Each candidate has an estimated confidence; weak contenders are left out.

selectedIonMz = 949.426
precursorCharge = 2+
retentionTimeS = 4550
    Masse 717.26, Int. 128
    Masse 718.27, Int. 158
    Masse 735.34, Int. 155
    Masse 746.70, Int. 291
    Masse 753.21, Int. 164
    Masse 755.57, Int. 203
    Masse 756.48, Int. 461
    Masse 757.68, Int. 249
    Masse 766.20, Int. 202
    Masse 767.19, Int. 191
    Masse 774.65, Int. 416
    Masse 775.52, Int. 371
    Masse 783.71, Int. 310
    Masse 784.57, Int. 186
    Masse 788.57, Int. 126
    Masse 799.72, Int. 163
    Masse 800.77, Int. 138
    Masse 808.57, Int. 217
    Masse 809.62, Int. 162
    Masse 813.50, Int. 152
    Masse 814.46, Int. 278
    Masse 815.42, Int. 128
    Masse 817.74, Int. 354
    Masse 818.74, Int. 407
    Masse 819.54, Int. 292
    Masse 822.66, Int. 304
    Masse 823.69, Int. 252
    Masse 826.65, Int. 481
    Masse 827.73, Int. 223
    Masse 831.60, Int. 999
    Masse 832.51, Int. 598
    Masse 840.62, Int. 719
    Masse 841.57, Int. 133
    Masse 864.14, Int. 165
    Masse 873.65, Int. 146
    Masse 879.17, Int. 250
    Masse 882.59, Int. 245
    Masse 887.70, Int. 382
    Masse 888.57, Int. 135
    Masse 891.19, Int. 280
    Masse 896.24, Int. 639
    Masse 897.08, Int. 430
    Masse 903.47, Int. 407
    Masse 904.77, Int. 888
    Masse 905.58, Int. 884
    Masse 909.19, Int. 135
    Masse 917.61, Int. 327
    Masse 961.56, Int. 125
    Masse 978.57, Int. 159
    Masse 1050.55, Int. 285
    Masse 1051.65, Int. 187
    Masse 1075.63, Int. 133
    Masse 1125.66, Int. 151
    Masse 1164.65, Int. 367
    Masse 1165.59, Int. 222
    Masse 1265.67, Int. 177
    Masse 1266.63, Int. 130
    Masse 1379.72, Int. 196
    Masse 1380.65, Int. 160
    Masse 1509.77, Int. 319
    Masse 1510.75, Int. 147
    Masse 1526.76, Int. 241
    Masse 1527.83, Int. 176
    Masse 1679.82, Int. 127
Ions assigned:
mz,ion
756.48,y7+
903.47,y8+ +F
1050.55,y9+ +F
1164.65,y10+ +N
1265.67,y11+ +T
1379.72,y12+ +N
1526.76,y13+ +M(+15.99)
1509.77,b13+
1679.82,b15+ +GL
840.62,b15++
978.57,b9-NH3+
757.68,y7+ iso1
1051.65,y9+ iso1
1165.59,y10+ iso1
1266.63,y11+ iso1
1380.65,y12+ iso1
1510.75,b13+ iso1
1527.83,y13+ iso1
Peptide matches:
#1 SGVQM(+15.99)NTNFFHETGLEA (0.99)
Molecular formula: C81H120N22O29S; Matched intensity: 26%; Bond coverage: 9 of 16; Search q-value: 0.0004; Precursor neutral mass: 1896.837 Da

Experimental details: Protease used: trypsin. Spectra from LTQ Orbitrap Velos, fragmentation method CID. Fragment masses are of low resolution, good to about 0.5 m/z.